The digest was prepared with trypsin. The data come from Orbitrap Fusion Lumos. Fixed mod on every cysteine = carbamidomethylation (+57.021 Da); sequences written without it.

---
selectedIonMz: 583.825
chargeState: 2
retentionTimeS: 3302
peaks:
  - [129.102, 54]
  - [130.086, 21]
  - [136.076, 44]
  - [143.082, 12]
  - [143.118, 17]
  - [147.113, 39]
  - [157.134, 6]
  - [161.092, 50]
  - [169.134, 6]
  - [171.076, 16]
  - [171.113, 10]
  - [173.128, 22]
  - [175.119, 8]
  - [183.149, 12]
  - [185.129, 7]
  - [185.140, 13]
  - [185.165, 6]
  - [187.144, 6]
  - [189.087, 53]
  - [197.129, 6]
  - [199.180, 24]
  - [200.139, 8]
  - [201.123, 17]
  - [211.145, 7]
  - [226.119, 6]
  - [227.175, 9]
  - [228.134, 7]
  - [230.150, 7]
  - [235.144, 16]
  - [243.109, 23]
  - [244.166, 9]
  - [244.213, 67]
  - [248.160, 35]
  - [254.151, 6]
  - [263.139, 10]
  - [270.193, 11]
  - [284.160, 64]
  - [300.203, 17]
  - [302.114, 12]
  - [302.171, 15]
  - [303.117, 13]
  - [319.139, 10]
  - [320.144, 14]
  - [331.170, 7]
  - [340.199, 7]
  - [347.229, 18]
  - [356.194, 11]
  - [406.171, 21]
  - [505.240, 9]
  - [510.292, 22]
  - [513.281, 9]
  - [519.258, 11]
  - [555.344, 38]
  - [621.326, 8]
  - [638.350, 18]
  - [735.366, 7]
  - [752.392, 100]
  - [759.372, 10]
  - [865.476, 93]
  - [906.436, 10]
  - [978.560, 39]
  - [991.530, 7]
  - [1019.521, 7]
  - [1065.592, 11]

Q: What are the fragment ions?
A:
147.113 y1 +K
248.160 y2 +T
347.229 y3 +V
510.292 y4 +Y
638.350 y5 +Q
752.392 y6 +N
865.476 y7 +L
978.560 y8 +L
1065.592 y9 +S
189.087 b2 +TS
302.171 b3 +L
129.102 y1-H2O
130.086 y1-NH3
230.150 y2-H2O
621.326 y5-NH3
735.366 y6-NH3
171.076 b2-H2O
284.160 b3-H2O
161.092 a2
173.128 internal SL-CO
199.180 internal LL-CO
200.139 internal LN-CO
201.123 internal SL
227.175 internal LL
228.134 internal LN
235.144 internal YV-CO
243.109 internal NQ
263.139 internal YV
356.194 internal LNQ
406.171 internal NQY
505.240 internal NQYV
519.258 internal LNQY
136.076 imm(Y)

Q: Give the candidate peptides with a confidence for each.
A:
1) TSLLNQYVTK - 99%

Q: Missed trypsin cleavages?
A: No missed sites.